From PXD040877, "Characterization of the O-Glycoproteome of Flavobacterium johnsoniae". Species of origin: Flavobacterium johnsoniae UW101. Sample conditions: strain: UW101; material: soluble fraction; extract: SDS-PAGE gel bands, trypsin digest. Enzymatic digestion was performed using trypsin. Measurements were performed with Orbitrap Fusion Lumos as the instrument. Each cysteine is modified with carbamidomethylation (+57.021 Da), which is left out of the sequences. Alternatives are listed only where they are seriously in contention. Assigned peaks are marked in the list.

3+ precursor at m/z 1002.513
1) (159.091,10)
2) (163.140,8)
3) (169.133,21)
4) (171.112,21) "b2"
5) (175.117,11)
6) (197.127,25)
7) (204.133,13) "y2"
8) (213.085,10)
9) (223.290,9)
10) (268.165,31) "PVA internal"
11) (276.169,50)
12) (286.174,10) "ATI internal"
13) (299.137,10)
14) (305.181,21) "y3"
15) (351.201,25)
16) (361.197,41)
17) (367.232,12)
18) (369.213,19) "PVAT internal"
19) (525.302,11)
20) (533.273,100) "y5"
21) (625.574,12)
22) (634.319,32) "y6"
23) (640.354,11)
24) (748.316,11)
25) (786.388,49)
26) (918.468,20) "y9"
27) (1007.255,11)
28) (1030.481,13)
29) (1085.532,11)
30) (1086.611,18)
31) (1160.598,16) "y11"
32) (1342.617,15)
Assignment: VAFKPVATIMQTQDSLDNKGNITPMTGK - 90%
Calculated mass: 3004.5362 Da; Protein match: Chorismate synthase (aroC, A5FB38); Residues: 292-319; Organism: Flavobacterium johnsoniae; Order not fixed by the main ion series: V1-A2, F3-D17, N18-K19, G20-I22, P24-M25, G27-K28